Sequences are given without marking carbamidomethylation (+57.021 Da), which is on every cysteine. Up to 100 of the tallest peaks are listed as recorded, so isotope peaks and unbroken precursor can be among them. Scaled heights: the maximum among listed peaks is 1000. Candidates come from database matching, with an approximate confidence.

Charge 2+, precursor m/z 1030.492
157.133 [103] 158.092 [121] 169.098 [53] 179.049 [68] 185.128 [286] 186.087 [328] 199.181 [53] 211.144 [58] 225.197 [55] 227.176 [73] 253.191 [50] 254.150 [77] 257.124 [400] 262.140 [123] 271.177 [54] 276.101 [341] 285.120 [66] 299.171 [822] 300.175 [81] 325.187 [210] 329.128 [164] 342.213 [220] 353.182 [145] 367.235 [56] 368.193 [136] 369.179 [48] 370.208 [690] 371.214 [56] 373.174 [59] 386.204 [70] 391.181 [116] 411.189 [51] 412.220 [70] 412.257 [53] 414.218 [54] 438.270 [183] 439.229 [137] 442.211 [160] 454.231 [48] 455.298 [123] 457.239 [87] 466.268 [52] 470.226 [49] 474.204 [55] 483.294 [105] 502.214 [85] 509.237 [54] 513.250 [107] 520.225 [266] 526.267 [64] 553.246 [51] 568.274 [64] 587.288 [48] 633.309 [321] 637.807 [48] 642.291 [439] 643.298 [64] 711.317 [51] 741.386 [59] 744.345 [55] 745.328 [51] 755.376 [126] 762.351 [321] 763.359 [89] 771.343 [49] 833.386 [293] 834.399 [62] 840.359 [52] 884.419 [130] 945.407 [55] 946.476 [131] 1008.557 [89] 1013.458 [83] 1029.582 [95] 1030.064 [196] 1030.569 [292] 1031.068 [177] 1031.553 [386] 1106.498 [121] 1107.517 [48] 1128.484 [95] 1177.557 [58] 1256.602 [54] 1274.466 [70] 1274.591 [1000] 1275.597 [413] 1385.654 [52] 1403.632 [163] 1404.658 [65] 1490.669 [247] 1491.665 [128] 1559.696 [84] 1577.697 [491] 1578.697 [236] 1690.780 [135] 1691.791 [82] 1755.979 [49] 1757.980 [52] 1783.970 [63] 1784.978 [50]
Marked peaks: [(262.14, "y(2) +DK"), (391.18, "y(3) +E"), (520.23, "y(4) +E"), (633.31, "y(5) +I"), (762.35, "y(6) +E"), (833.39, "y(7) +A"), (946.48, "y(8) +L"), (1106.50, "y(9) +C"), (1274.59, "y(11) +PA"), (637.81, "y(11)++"), (1403.63, "y(12) +E"), (1490.67, "y(13) +S"), (1577.70, "y(14) +S"), (1690.78, "y(15) +L"), (185.13, "b(2) +IA"), (299.17, "b(3) +N"), (370.21, "b(4) +A"), (483.29, "b(5) +L"), (373.17, "y(3)-H2O"), (502.21, "y(4)-H2O"), (744.35, "y(6)-H2O"), (745.33, "y(6)-NH3"), (1559.70, "y(14)-H2O"), (353.18, "b(4)-NH3"), (466.27, "b(5)-NH3"), (157.13, "a(2)"), (271.18, "a(3)"), (342.21, "a(4)"), (455.30, "a(5)"), (158.09, "internal-AN-CO"), (169.10, "internal-PA"), (186.09, "internal-AN"), (257.12, "internal-ANA"), (329.13, "internal-PAC"), (386.20, "internal-NALS"), (442.21, "internal-PACL"), (474.20, "internal-CLAE"), (513.25, "internal-PACLA"), (642.29, "internal-PACLAE"), (300.18, "b(3) iso1"), (371.21, "b(4) iso1"), (643.30, "internal-PACLAE iso1"), (763.36, "y(6) iso1"), (1275.60, "y(11) iso1"), (1491.67, "y(13) iso1"), (1578.70, "y(14) iso1"), (1691.79, "y(15) iso1")]
Top hit: IANALSSEPACLAEIEEDK (confident, 99%)
Theoretical neutral mass: 2058.9780 Da
Intensity explained: 67%
Bonds covered: 15 of 18

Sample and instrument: Biological source: Homo sapiens. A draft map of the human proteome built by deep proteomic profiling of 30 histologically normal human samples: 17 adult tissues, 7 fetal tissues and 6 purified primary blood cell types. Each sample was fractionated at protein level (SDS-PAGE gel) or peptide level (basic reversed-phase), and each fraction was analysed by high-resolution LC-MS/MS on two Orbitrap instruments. Sample details: clinical group: histologically normal; time: adult; material: monocytes; extract: basic reversed-phase peptide fractionation; method: basic reversed-phase fractionation, LTQ Orbitrap Elite; fraction: 17. Fragmentation used: HCD.